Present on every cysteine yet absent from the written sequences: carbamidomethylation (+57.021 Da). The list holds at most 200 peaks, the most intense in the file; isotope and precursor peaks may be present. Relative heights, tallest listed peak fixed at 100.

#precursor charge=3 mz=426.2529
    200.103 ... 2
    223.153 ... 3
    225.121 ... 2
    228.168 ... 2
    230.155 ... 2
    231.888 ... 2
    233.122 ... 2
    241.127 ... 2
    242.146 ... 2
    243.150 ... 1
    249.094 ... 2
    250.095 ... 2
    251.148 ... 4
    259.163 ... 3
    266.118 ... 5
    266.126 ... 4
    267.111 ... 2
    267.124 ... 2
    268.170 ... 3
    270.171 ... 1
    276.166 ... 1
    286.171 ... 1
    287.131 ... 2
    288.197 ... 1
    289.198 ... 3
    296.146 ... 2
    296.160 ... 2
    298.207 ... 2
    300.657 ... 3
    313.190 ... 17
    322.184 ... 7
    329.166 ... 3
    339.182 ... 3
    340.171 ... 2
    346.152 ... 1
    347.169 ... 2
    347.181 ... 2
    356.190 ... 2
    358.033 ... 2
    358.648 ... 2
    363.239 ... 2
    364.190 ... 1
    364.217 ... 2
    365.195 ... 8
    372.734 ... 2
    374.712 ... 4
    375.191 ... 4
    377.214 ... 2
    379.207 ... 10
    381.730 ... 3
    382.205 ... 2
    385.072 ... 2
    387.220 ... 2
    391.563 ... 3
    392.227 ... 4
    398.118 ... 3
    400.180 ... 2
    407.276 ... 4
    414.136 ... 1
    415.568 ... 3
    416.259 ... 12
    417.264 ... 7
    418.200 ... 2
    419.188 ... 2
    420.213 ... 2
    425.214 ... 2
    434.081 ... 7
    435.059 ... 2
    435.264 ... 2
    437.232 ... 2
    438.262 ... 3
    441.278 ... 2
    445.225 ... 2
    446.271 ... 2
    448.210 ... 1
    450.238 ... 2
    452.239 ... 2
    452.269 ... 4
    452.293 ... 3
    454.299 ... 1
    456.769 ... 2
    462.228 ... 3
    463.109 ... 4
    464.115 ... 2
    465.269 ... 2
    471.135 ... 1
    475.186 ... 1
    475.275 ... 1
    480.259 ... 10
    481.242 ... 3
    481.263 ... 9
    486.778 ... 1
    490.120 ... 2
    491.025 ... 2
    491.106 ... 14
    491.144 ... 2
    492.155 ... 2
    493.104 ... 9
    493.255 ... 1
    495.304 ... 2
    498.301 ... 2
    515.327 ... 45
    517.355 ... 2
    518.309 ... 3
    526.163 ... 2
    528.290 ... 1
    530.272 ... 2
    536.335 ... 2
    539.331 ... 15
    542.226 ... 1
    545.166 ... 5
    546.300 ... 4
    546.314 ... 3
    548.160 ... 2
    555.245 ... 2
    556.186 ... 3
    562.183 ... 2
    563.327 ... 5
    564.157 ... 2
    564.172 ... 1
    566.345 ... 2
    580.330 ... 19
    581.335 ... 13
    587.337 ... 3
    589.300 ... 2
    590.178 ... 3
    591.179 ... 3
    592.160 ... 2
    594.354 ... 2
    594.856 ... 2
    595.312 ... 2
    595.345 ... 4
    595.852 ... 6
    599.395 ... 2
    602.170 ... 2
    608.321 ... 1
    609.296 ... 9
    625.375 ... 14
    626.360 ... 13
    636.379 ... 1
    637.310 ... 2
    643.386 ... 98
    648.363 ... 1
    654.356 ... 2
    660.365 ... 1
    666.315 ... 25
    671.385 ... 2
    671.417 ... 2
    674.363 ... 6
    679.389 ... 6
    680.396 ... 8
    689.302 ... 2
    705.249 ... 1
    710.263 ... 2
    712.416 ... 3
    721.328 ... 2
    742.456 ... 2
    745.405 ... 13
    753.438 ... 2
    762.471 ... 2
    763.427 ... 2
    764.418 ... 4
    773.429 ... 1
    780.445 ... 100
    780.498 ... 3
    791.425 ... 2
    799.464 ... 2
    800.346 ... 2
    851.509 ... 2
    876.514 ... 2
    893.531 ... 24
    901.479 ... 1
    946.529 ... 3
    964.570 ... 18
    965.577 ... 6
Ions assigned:
200.103  b2
223.153  internal LH-CO
251.148  internal LH
266.126  internal HQ
288.197  y2
296.160  b3-NH3
313.190  b3
356.190  internal QVQ
365.195  internal HQV
379.207  internal LHQ
416.259  y3
417.264  y3 isotope
498.301  y4-NH3
515.327  y4
539.331  y9(2+)
626.360  y5-NH3
643.386  y5
745.405  b7-NH3
763.427  y6-NH3
780.445  y6
876.514  y7-NH3
893.531  y7
964.570  y8
965.577  y8 isotope
Proposed sequence: AQLALHQVQLR
How sure: confident
Chemical formula: C56H97N19O15; Monoisotopic mass: 1275.7412 Da; Protein: Multidrug resistance efflux pump (CCNA_02174, A0A0H3CA08); Protein positions: 116-126; Organism: Caulobacter vibrioides; Residues the ladder does not order: A1-Q2, L10-R11

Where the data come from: organism=Caulobacter vibrioides NA1000. Sample conditions: strain: NA1000; medium: PYE. Digested with trypsin. For these measurements the instrument was timsTOF Pro.